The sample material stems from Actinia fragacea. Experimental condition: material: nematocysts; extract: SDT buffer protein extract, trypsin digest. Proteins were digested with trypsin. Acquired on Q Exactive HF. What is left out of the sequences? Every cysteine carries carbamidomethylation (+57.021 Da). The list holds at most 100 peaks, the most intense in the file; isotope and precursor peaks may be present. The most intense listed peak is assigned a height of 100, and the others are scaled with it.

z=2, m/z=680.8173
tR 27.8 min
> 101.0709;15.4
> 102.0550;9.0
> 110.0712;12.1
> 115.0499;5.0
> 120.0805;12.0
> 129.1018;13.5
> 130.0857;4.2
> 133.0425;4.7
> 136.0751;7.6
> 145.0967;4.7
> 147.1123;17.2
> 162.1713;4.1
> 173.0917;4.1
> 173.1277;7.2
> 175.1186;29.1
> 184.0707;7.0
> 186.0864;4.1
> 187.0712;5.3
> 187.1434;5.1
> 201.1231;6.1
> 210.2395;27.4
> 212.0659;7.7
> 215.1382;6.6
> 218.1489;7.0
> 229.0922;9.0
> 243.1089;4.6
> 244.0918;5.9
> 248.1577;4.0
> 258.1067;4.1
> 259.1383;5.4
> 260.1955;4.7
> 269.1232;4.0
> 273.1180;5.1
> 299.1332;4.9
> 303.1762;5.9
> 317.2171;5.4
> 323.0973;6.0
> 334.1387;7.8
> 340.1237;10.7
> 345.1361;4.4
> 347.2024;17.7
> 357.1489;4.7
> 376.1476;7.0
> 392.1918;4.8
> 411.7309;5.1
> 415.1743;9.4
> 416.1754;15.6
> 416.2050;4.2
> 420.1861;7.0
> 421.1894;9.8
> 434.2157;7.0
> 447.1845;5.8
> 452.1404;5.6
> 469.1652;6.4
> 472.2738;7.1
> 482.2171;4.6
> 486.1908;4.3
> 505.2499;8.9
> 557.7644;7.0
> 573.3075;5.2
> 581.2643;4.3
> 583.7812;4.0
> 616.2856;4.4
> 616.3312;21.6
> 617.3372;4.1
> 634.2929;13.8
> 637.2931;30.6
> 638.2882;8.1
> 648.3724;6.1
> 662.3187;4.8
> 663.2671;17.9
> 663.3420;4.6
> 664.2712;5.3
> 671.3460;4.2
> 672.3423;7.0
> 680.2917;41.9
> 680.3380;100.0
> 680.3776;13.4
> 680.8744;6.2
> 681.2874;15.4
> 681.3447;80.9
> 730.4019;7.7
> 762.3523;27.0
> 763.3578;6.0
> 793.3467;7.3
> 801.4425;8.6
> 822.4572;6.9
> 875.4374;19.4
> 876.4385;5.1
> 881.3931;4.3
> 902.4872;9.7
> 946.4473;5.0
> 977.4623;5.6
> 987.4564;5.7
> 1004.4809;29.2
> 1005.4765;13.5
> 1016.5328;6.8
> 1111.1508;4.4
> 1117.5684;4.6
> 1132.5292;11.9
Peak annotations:
mz,ion
175.1186,y1 +R
303.1762,y2 +Q
434.2157,y3 +M
505.2499,y4 +A
634.2929,y5 +E
762.3523,y6 +Q
875.4374,y7 +L
1004.4809,y8 +E
1132.5292,y9 +Q
229.0922,b2 +NN
357.1489,b3 +Q
486.1908,b4 +E
416.2050,y3-18
616.2856,y5-18
987.4564,y8-17
557.7644,y9-18^2+
212.0659,b2-17
340.1237,b3-17
469.1652,b4-17
581.2643,b5-18
101.0709,immonium Q
102.0550,immonium E
763.3578,y6 isotope
876.4385,y7 isotope
1005.4765,y8 isotope
Best hit: NNQELQEAMQR
Posterior probability: 0.99
Formula: C53H89N19O21S
Monoisotopic mass: 1359.6201 Da
Precursor error: -0.0 ppm
Matched intensity: 26%
Cleavages seen: 9 of 10
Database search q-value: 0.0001
Residues the ladder does not order: none